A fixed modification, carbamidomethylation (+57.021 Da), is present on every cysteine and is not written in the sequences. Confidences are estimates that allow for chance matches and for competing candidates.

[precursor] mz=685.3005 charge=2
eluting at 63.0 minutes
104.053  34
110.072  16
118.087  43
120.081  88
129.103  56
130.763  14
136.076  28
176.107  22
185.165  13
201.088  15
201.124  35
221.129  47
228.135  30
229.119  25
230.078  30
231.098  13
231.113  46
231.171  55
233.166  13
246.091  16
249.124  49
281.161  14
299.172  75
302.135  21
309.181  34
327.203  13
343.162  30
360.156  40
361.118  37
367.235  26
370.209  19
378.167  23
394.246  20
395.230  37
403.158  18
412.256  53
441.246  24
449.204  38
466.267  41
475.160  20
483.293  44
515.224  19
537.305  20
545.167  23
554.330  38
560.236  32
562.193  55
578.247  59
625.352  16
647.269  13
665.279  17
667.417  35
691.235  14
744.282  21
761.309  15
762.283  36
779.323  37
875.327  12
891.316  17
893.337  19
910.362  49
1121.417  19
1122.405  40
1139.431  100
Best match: FTEAESNMNDLV
P(correct): 99%
PTMs: none
Calculated monoisotopic mass: 1368.5867 Da
Mass error: -0.2 ppm
Bond coverage: 9 of 11
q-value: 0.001
Order taken from the database: F1-T2, N9-D10
What each peak is: 104.05 immonium M, 118.09 y1, 120.08 immonium F, 201.09 internal EA, 201.12 internal DL-28, 221.13 a2, 229.12 internal DL, 230.08 internal ND, 231.10 internal TE, 231.11 b2-18, 231.17 y2, 246.09 internal NM, 249.12 b2, 302.14 internal TEA, 343.16 internal NDL, 360.16 b3-18, 361.12 internal MND, 378.17 b3, 449.20 b4, 475.16 internal NMND, 560.24 b5-18, 578.25 b5, 647.27 b6-18, 665.28 b6, 761.31 b7-18, 779.32 b7, 893.34 b8-17, 910.36 b8, 1121.42 b10-18, 1122.41 b10-17, 1139.43 b10

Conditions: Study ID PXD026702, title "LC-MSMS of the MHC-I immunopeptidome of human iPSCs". Species sampled: Homo sapiens. A protease was not used on the sample before the peptides were measured. Analysis was carried out on Q Exactive HF.